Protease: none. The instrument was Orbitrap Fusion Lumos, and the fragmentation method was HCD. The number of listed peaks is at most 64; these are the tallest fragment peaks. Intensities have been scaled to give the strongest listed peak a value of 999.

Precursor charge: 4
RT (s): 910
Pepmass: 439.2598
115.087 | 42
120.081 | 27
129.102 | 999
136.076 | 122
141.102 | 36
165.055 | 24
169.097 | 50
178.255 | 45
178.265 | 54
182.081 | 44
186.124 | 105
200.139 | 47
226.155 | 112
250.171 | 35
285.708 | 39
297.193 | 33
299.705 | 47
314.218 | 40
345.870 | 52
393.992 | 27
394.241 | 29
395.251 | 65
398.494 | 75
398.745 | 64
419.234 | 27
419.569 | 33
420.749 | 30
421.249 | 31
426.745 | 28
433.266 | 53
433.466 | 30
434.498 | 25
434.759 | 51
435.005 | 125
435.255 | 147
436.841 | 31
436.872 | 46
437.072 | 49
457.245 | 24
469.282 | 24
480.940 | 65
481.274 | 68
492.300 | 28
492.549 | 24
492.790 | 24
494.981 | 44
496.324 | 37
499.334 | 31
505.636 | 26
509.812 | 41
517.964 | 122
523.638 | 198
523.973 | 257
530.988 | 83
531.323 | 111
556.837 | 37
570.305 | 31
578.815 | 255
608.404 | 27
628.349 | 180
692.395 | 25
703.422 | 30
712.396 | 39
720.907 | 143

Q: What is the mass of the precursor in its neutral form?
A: 1753.010 Da, calculated as (m/z − 1.00728) × 4.

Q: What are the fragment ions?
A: y13+++ 13C 523.973; y9++ 578.815; y13+++ 523.638; y10++ 628.349; precursor-NH3++++ 13C 435.255; y12++ 720.907; precursor-NH3++++ 435.005; immonium Y 136.076; b2 186.124; y12+++ 13C 481.274; y12+++ 480.940; b12+++ 433.266; precursor-H2O++++ 434.759; b2-NH3 169.097; b6+++ 200.139; b6++ 299.705; y1 182.081; b3 314.218; y12-NH3++ 712.396; b5++ 250.171; b3-NH3 297.193; y10+++ 13C 419.569; b5 499.334; y9-NH3++ 570.305; immonium F 120.081; y10+++ 419.234; y11++ 692.395; y3 457.245

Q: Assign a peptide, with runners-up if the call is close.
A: GKKGKVGKSRRDKFY
Probability correct: 99%
Other possibilities: none in contention

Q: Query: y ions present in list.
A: y1, y3, y9, y10, y11, y12 and y13.

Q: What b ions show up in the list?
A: b2, b3, b5, b6 and b12.